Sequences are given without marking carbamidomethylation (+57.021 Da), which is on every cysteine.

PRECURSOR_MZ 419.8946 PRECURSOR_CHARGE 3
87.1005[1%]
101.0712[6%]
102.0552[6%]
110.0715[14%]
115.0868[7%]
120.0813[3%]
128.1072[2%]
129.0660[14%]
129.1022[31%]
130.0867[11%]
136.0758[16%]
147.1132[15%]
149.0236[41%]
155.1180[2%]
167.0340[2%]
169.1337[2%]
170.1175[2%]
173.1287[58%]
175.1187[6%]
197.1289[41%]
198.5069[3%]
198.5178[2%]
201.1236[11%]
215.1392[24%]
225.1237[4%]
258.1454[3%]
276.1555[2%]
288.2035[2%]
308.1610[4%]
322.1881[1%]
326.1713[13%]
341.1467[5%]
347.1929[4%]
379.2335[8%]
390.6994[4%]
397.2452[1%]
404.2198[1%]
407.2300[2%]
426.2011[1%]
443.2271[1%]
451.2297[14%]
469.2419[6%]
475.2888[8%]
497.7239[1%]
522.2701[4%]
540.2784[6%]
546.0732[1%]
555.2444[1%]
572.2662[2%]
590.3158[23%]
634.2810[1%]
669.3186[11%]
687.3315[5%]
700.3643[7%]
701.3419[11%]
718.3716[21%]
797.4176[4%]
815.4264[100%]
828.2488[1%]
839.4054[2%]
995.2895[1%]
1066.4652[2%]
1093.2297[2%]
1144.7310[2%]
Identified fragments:
147.11	y1
276.16	y2
347.19	y3
475.29	y4
590.32	y5
718.37	y6
815.43	y7
129.10	y1-H2O
130.09	y1-NH3
258.15	y2-H2O
700.36	y6-H2O
701.34	y6-NH3
797.42	y7-H2O
225.12	b2-H2O
326.17	b3-H2O
102.06	a1
215.14	a2
169.13	int VP-CO
173.13	int TV-CO
197.13	int VP
201.12	int TV
341.15	int PQD
443.23	int QDKA
469.24	int PQDK
540.28	int PQDKA
669.32	int PQDKAE
101.07	immonium Q
Sequences that fit: {"EITVPQDKAEK": "99%"}
Modifications: none; Molecular formula: C54H92N14O20; Theoretical neutral mass: 1256.6612 Da; Matched intensity: 71%; Bonds covered: 7 of 10; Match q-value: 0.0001; From protein: Reticulon-like protein (A0A3Q0KD50); Organism: Schistosoma mansoni; Neutral mass: 1256.662 Da

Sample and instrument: The biological source of the sample is Schistosoma mansoni. Digestion enzyme: trypsin.